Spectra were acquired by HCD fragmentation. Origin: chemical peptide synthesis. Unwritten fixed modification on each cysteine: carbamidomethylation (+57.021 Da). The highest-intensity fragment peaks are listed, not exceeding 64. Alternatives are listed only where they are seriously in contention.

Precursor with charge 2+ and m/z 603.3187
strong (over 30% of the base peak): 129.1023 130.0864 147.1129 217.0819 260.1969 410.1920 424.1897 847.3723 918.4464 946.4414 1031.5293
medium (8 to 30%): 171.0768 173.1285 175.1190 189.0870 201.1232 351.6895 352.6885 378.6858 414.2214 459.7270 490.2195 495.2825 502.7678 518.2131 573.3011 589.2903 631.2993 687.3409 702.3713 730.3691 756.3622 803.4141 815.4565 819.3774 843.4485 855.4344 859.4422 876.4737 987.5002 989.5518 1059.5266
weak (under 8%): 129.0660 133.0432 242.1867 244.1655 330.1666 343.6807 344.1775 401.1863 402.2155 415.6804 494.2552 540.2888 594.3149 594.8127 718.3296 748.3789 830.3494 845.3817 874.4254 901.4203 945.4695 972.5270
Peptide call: TDLSRNCVIK, 0.99
Mods: only the fixed ones; Mass error: -0.5 ppm; Explained intensity: 69%; Bond coverage: 7 of 9; Precursor neutral mass: 1204.623 Da
Labelled peaks: y(1)-18 (129.1023); y(1)-17 (130.0864); imm C(cam) (133.0432); y(1) (147.1129); int(LS-28) (173.1285); a(2) (189.0870); int(LS) (201.1232); b(2) (217.0819); y(2)-18 (242.1867); y(2) (260.1969); b(3) (330.1666); b(6)^2 (344.1775); b(7)-17^2 (415.6804); b(7)^2 (424.1897); y(8)^2 (495.2825); int(SRNC) (518.2131); b(5) (573.3011); p-18^2 (594.3149); p-18^2 13C (594.8127); b(6) (687.3409); a(7) (819.3774); b(7)-17 (830.3494); b(7) (847.3723); y(7)-17 (859.4422); y(7) (876.4737); a(8) (918.4464); b(8) (946.4414); y(8)-17 (972.5270); y(8) (989.5518); a(9) (1031.5293); b(9) (1059.5266)